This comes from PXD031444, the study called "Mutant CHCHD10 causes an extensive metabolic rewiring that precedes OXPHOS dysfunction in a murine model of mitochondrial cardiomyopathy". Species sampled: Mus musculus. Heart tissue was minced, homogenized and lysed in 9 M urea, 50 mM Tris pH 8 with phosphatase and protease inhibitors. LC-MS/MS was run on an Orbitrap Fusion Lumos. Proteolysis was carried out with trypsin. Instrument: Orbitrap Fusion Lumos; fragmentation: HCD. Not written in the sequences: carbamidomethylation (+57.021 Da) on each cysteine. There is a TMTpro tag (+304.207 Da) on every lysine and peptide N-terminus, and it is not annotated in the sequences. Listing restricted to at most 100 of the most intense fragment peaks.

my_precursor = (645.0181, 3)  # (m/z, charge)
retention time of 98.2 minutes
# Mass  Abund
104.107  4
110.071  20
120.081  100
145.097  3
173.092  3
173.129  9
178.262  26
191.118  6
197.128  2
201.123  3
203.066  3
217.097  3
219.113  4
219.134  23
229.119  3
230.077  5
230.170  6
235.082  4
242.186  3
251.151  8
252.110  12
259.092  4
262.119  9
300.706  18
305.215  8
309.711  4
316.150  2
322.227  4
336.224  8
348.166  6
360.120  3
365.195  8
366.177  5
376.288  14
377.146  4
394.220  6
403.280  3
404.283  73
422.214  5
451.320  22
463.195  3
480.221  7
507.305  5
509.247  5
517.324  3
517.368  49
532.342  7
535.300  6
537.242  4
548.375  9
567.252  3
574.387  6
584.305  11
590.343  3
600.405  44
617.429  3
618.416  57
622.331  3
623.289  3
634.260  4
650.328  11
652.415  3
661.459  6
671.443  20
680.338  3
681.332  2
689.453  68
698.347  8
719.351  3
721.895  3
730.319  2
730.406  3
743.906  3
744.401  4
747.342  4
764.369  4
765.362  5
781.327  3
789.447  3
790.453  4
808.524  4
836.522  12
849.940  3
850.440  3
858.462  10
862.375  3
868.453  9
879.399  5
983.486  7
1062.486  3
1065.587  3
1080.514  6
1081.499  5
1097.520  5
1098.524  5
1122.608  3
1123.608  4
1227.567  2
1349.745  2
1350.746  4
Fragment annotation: 120.081 [F immonium] | 404.283 [b(1)] | 689.453 [b(4)] | 618.416 [b(3)] | 517.368 [b(2)] | 600.405 [b(3)-H2O] | 219.134 [y(2)] | 671.443 [b(4)-H2O] | 110.071 [H immonium] | 376.288 [a(1)] | 252.110 [internal NH] | 836.522 [b(5)] | 584.305 [y(5)] | 262.119 [internal FN] | 868.453 [y(8)] | 698.347 [y(6)] | 305.215 [tag ion] | 251.151 [internal HL] | 365.195 [internal LNH] | 480.221 [internal NHLD] | 983.486 [y(9)] | 191.118 [internal AF-CO] | 661.459 [a(4)] | 1098.524 [y(10) isotope] | 230.077 [internal ND] | 422.214 [internal GLNH] | 366.177 [internal HLD] | 1097.520 [y(10)] | 808.524 [a(5)] | 219.113 [internal AF] | 744.401 [b(11)++ isotope] | 1123.608 [b(8) isotope] | 1350.746 [b(10) isotope] | 377.146 [internal FND] | 229.119 [internal LD] | 173.092 [internal TA] | 203.066 [internal DS] | 680.338 [y(6)-H2O] | 1122.608 [b(8)] | 850.440 [y(8)-H2O] | 1065.587 [b(7)] | 743.906 [b(11)++] | 201.123 [y(2)-H2O] | 145.097 [internal TA-CO] | 316.150 [y(3)-H2O] | 1349.745 [b(10)] | 1227.567 [y(11)-NH3]
Match: VITAFNDGLNHLDSL (0.99)
Mods: only the fixed ones; Mass error: +2.4 ppm; Explained intensity: 70%; Bonds covered: 12 of 14; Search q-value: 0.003; Peptide ends: one end was not made by the enzyme